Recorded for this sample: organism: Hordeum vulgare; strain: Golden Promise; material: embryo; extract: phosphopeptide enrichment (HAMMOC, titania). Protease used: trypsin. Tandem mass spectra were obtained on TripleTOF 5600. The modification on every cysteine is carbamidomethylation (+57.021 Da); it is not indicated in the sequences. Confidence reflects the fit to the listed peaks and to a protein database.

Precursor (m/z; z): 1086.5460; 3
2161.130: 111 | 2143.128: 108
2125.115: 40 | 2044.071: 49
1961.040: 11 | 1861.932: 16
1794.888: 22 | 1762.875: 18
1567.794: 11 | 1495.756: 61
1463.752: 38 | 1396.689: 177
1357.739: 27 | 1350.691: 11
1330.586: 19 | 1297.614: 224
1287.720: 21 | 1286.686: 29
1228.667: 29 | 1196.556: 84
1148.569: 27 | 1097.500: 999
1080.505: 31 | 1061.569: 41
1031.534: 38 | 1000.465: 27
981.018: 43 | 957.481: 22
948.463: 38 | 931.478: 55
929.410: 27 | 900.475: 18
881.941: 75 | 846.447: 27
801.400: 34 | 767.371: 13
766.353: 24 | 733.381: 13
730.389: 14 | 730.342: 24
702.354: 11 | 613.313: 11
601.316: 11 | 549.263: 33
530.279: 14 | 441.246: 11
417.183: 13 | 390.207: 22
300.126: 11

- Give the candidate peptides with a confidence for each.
  MREIAEAFLSTTINNAVVTVPAYFNDSQR (99%)

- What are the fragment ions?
  * 390.207 = y3 +SQR
* 766.353 = y6 +FND
* 929.410 = y7 +Y
* 1000.465 = y8 +A
* 1097.500 = y9 +P
* 549.263 = y9^2
* 1196.556 = y10 +V
* 1297.614 = y11 +T
* 1396.689 = y12 +V
* 1495.756 = y13 +V
* 1794.888 = y16 +NNA
* 530.279 = b4
* 601.316 = b5 +A
* 730.342 = b6 +E
* 801.400 = b7 +A
* 948.463 = b8 +F
* 1148.569 = b10 +LS
* 1350.691 = b12 +TT
* 1463.752 = b13 +I
* 1762.875 = b16 +NNA
* 881.941 = b16^2
* 1861.932 = b17 +V
* 931.478 = b17^2
* 1961.040 = b18 +V
* 981.018 = b18^2
* 1031.534 = b19^2 +T
* 2161.130 = b20 +V
* 2044.071 = b19-18
* 2143.128 = b20-18

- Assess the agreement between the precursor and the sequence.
  We calculate m/z 1086.5468, so the error is -0.8 ppm.

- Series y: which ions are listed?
  y3, y6, y7, y8, y9, y10, y11, y12, y13 and y16.